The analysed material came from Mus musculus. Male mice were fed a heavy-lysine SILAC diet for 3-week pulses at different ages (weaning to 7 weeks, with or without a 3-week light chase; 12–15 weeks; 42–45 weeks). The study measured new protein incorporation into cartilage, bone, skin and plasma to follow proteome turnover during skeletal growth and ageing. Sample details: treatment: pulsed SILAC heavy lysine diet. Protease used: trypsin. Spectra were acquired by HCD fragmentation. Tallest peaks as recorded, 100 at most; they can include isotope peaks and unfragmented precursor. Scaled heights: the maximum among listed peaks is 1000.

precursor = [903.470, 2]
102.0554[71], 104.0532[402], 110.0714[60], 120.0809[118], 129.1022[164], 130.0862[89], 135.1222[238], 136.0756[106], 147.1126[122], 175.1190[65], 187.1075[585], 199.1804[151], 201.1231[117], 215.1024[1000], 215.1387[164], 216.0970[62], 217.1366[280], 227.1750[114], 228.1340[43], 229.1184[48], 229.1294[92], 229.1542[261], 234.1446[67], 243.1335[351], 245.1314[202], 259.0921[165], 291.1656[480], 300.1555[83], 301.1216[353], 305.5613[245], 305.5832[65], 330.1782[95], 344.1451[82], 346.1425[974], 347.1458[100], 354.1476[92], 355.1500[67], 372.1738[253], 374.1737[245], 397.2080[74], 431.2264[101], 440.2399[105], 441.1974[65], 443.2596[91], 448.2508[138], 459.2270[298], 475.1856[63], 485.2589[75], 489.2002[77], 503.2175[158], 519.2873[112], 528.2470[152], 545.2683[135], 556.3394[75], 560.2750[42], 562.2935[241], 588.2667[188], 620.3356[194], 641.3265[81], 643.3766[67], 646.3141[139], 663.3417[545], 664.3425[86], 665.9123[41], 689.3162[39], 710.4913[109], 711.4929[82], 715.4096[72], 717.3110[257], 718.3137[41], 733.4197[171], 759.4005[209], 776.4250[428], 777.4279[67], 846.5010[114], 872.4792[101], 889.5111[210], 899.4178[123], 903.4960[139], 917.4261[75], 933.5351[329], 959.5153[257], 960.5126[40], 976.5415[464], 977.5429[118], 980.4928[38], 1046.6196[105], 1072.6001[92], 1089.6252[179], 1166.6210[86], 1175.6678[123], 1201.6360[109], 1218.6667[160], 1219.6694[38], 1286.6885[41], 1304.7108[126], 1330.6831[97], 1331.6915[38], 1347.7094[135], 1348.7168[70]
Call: DVMLEELSLLTNR(cit)GSK
Match confidence: good, 90%
Lower-ranked matches: n/a
Mods: citrullination on R13; Chemical formula: C76H132N20O28S; Theoretical neutral mass: 1804.9241 Da; Share of listed intensity explained: 71%; Cleavages seen: 14 of 15; Protein: Myozenin-1 (Myoz1, Q9JK37); Protein's organism: Mus musculus; Precursor neutral mass: 1804.925 Da
Explained peaks: 147.1126 is y(1); 234.1446 is y(2); 291.1656 is y(3); 448.2508 is y(4); 562.2935 is y(5); 663.3417 is y(6); 776.4250 is y(7); 889.5111 is y(8); 976.5415 is y(9); 1089.6252 is y(10); 1218.6667 is y(11); 1347.7094 is y(12); 215.1024 is b(2); 346.1425 is b(3); 459.2270 is b(4); 588.2667 is b(5); 717.3110 is b(6); 917.4261 is b(8); 129.1022 is y(1)-H2O; 130.0862 is y(1)-NH3; 431.2264 is y(4)-NH3; 545.2683 is y(5)-NH3; 646.3141 is y(6)-NH3; 759.4005 is y(7)-NH3; 872.4792 is y(8)-NH3; 959.5153 is y(9)-NH3; 1072.6001 is y(10)-NH3; 1201.6360 is y(11)-NH3; 1330.6831 is y(12)-NH3; 899.4178 is b(8)-H2O; 187.1075 is a(2); 560.2750 is a(5); 689.3162 is a(6); 199.1804 is int LL-CO; 201.1231 is int LS; 215.1387 is int LT; 216.0970 is int TN; 217.1366 is int ML-CO; 227.1750 is int LL; 243.1335 is int LE; 245.1314 is int ML; 259.0921 is int EE; 372.1738 is int LEE; 374.1737 is int MLE; 485.2589 is int LEEL; 503.2175 is int MLEE; 102.0554 is immonium E; 104.0532 is immonium M; 347.1458 is b(3) M+1; 664.3425 is y(6) M+1; 718.3137 is b(6) M+1; 777.4279 is y(7) M+1; 960.5126 is y(9)-NH3 M+1; 977.5429 is y(9) M+1; 1219.6694 is y(11) M+1; 1331.6915 is y(12)-NH3 M+1; 1348.7168 is y(12) M+1